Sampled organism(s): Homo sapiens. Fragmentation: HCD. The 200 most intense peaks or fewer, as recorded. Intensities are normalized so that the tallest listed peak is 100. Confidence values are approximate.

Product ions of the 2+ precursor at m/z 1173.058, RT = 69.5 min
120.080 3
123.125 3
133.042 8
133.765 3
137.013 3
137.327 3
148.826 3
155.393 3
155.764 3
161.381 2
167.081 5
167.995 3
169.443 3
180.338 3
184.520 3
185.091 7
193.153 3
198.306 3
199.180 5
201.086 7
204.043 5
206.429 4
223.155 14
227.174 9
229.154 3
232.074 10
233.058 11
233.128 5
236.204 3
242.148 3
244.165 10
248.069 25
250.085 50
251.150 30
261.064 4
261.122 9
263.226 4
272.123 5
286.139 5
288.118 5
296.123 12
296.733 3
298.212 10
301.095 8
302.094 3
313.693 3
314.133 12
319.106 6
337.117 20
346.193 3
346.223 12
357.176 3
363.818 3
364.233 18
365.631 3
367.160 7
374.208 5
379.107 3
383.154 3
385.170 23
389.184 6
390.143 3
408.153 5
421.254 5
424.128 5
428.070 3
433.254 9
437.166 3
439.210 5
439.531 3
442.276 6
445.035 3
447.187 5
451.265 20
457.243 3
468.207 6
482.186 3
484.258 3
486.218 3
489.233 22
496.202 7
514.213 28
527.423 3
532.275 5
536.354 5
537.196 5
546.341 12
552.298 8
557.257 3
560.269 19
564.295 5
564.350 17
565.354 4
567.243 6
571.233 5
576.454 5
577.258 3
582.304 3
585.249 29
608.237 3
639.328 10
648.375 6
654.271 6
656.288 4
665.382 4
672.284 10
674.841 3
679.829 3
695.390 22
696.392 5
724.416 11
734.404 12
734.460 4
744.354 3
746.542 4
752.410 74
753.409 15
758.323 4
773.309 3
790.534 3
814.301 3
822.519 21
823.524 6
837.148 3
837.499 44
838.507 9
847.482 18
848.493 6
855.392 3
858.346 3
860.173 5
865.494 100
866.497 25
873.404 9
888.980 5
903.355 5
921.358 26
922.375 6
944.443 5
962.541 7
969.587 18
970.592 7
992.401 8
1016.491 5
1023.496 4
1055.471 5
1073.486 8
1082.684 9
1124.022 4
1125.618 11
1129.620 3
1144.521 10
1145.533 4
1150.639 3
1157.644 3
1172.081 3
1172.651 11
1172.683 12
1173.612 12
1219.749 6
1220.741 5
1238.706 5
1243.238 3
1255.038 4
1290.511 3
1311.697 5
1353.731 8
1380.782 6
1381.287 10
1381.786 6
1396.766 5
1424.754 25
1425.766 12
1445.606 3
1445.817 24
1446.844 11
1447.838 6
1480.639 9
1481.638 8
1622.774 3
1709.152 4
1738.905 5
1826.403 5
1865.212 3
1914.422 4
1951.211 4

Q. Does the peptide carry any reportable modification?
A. The answer is yes: carbamidomethylation on C21.

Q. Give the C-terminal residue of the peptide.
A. A (alanine).

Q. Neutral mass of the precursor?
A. Multiplying (m/z − 1.00728) by 2 gives a neutral mass of 2344.101 Da.

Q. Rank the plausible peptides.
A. HLLSLMGIPYLDAPSEAEASC(cam)A
Confidence in the match: near certain, 99%

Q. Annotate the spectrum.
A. Imm-C(cam) (133.042), int. PS-H2O (167.081), int. PS (185.091), int. LL-CO (199.180), int. EA (201.086), a2 (223.155), int. LL (227.174), y2-H2O (232.074), int. PY-CO (233.128), int. SC(cam) (248.069), y2 (250.085), b2 (251.150), int. PY (261.122), int. AEA (272.123), int. SEA (288.118), int. PSE-H2O (296.123), int. PSE (314.133), y3-H2O (319.106), y3 (337.117), b3-H2O (346.223), b3 (364.233), int. IPY (374.208), int. APSE (385.170), int. SLMG (389.184), y4-H2O (390.143), y4 (408.153), b4-H2O (433.254), b4 (451.265), int. PYLD (489.233), int. PSEAE (514.213), a5 (536.354), y5 (537.196), b5-H2O (546.341), int. PYLDA (560.269), b5 (564.350), b5 M+1 (565.354), int. PSEAEA (585.249), y6 (608.237), b6 (695.390), b6 M+1 (696.392), a7 (724.416), b7-H2O (734.404), b7 (752.410), b7 M+1 (753.409), a8 (837.499), a8 M+1 (838.507), b8-H2O (847.482), b8 (865.494), b8 M+1 (866.497), y9-H2O (903.355), y9 (921.358), b9 (962.541), y10 (992.401), b10 (1125.618), b12 (1353.731), a13 (1396.766), b13 (1424.754), b13 M+1 (1425.766)

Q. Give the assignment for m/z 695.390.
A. What appears at m/z 695.390 is b6, namely the first 6 residues (HLLSLM), charge 1+.

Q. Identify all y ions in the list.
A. y2, y3, y4, y5, y6, y9 and y10.

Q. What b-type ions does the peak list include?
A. b2, b3, b4, b5, b6, b7, b8, b9, b10, b12 and b13.

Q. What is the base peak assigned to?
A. m/z 865.494: b8, the first 8 residues (HLLSLMGI), charge 1+.